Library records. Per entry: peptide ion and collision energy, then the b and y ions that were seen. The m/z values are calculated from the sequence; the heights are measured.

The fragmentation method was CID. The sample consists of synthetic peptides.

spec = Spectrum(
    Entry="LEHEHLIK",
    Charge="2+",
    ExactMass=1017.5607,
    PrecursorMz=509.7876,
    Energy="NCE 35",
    Mz=[147.11, 243.13, 260.20, 373.28, 380.19, 388.72, 436.73, 453.25, 639.38, 646.29, 759.38, 776.44, 872.46, 905.48],
    intensity=[2, 6, 5, 5, 12, 100, 6, 14, 10, 4, 11, 20, 22, 1],
    ann=["y1", "b2", "y2", "y3", "b3", "y6^2", "b7^2", "y7^2", "y5", "b5", "b6", "y6", "b7", "y7"]
)

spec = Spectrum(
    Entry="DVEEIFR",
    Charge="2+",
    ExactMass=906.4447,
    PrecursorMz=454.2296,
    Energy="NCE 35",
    Mz=[175.12, 215.10, 322.19, 344.15, 347.18, 396.72, 435.27, 473.19, 564.31, 586.27, 693.36, 733.34],
    intensity=[5, 35, 20, 10, 9, 2, 14, 9, 26, 9, 100, 3],
    ann=["y1", "b2", "y2", "b3", "y5^2", "y6^2", "y3", "b4", "y4", "b5", "y5", "b6"]
)

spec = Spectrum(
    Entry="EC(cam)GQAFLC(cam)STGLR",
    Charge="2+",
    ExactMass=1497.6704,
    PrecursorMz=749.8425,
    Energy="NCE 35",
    Mz=[288.20, 290.08, 345.22, 347.10, 446.27, 475.16, 533.30, 546.20, 576.80, 605.31, 685.32, 693.27, 806.42, 953.49, 966.38, 1024.52, 1053.41, 1152.58, 1154.46, 1209.60, 1211.48, 1324.57],
    intensity=[2, 3, 11, 2, 11, 3, 38, 5, 4, 7, 6, 100, 96, 77, 9, 48, 2, 3, 3, 15, 1, 4],
    ann=["y2", "b2", "y3", "b3", "y4", "b4", "y5", "b5", "y10^2", "y11^2", "y12^2", "b6", "y7", "y8", "b8", "y9", "b9", "y10", "b10", "y11", "b11", "b12"]
)

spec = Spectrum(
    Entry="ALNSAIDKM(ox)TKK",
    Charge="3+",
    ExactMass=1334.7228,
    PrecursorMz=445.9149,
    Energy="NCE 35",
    Mz=[185.13, 326.20, 440.25, 475.77, 519.29, 576.31, 595.32, 632.85],
    intensity=[10, 2, 8, 3, 8, 100, 2, 6],
    ann=["b2", "y5^2", "y7^2", "y8^2", "y9^2", "y10^2", "b11^2", "y11^2"]
)

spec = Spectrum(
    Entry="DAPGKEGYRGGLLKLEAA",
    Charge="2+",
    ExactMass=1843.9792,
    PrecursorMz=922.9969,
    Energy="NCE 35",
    Mz=[531.31, 598.28, 644.40, 721.89, 752.93, 757.48, 778.43, 781.44, 814.50, 829.96, 842.95, 865.48, 871.52, 878.47, 974.47, 1027.63, 1031.49, 1088.51, 1201.60, 1247.71, 1314.68, 1376.75, 1442.78],
    intensity=[4, 3, 2, 15, 2, 1, 18, 3, 2, 50, 37, 100, 3, 41, 4, 2, 1, 1, 3, 7, 6, 4, 3],
    ann=["y5", "b6", "y6", "b14^2", "y14^2", "y7", "b15^2", "y15^2", "y8", "y16^2", "b16^2", "y17^2", "y9", "b17^2", "b9", "y10", "b10", "b11", "b12", "y12", "b13", "y13", "b14"]
)

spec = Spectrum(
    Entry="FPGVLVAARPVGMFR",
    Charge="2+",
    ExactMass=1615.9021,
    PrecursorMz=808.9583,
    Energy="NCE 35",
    Mz=[245.13, 302.15, 322.19, 401.22, 431.74, 453.23, 456.28, 467.26, 502.78, 510.25, 514.30, 552.31, 582.85, 608.85, 609.32, 613.37, 648.37, 658.39, 684.41, 686.90, 706.37, 721.90, 735.42, 755.45, 862.47, 911.55, 933.51, 1004.55, 1008.60, 1103.61, 1107.67, 1164.69, 1216.70, 1295.73, 1315.77, 1372.79, 1442.80],
    intensity=[3, 9, 5, 16, 2, 2, 1, 6, 5, 11, 20, 7, 2, 11, 11, 17, 5, 10, 8, 50, 100, 9, 40, 10, 5, 49, 8, 12, 2, 9, 11, 5, 9, 11, 1, 2, 38],
    ann=["b2", "b3", "y2", "b4", "y7^2", "y3", "b9^2", "y8^2", "y9^2", "y4", "b5", "y10^2", "b12^2", "y11^2", "y5", "b6", "b13^2", "y12^2", "b7", "y13^2", "y6", "b14^2", "y14^2", "b8", "y7", "b9", "y8", "y9", "b10", "y10", "b11", "b12", "y11", "b13", "y12", "y13", "b14"]
)

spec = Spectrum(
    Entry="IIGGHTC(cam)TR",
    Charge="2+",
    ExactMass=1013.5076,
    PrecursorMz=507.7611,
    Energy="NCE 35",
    Mz=[175.12, 227.18, 276.17, 284.20, 337.66, 341.22, 366.17, 394.68, 436.20, 451.22, 478.28, 537.24, 579.32, 674.30, 731.33, 739.36, 788.35, 840.40, 901.43],
    intensity=[2, 10, 5, 2, 10, 1, 2, 90, 6, 32, 9, 19, 4, 10, 5, 3, 100, 4, 4],
    ann=["y1", "b2", "y2", "b3", "y5^2", "b4", "y6^2", "y7^2", "y3", "y8^2", "b5", "y4", "b6", "y5", "y6", "b7", "y7", "b8", "y8"]
)

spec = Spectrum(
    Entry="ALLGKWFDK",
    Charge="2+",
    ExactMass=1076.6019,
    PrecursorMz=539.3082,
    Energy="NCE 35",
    Mz=[185.13, 262.14, 298.21, 355.23, 362.19, 390.71, 409.21, 447.25, 466.26, 483.33, 503.79, 595.29, 669.41, 723.38, 780.40, 816.48, 893.49, 931.50],
    intensity=[12, 4, 4, 2, 1, 3, 5, 100, 1, 4, 19, 15, 4, 7, 56, 7, 49, 20],
    ann=["b2", "y2", "b3", "b4", "y5^2", "y6^2", "y3", "y7^2", "b8^2", "b5", "y8^2", "y4", "b6", "y5", "y6", "b7", "y7", "b8"]
)